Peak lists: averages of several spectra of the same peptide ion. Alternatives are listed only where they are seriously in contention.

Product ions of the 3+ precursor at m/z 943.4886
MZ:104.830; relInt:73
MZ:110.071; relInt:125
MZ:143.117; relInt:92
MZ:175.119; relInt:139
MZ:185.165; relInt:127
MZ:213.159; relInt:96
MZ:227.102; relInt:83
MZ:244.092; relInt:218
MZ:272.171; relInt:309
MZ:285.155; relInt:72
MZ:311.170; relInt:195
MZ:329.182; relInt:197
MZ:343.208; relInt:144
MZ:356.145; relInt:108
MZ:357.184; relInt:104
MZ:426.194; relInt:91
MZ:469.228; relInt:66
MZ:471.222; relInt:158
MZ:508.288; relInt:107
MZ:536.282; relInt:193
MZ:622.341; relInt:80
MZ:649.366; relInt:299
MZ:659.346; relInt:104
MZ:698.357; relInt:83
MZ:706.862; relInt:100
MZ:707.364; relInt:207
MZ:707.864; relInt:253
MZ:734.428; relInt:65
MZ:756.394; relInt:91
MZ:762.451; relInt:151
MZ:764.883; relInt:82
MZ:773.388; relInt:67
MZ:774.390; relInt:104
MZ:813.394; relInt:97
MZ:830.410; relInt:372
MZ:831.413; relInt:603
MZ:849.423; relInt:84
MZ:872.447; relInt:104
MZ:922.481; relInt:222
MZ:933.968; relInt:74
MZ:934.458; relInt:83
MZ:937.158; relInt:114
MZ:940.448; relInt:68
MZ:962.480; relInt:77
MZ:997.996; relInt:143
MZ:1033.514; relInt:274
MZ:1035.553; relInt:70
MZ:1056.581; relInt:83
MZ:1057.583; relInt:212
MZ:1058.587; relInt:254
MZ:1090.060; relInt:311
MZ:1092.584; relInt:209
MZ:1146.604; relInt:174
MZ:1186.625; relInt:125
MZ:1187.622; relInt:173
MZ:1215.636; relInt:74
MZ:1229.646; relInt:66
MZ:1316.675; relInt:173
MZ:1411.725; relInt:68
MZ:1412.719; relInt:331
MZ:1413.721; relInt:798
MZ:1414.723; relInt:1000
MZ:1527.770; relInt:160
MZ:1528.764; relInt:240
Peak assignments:
y1 +R: 175.119
y5²⁺: 311.170
y8 +GMI: 922.481
y10 +GI: 1092.584
y11 +H: 1229.646
y12 +S: 1316.675
y15²⁺ +GHD: 813.394
b2 +LV: 213.159
b5 +ADH: 536.282
b6 +L: 649.366
b7 +I: 762.451
b13-NH3²⁺: 622.341
a2: 185.165
a5: 508.288
precursor²⁺: 1414.723
imm H: 110.071
Proposed peptide: LVADHLIAAN(+0.98)LAGHDSHGIGMIPSYVR
P(correct): 99%
Formula: C125H198N36O37S
Explained intensity: 29%
Cleavages seen: 11 of 26
Source protein: Hydroxycarboxylate dehydrogenase B (hcxB, P30178)
Residues: 32-58
Taxon: Escherichia coli
Residues the ladder does not order: L1-V2, A3-H5, A8-A12, G13-D15, G18-I19, G20-I22, P23-V26

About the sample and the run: Biological source: Escherichia coli. Fragmentation: HCD.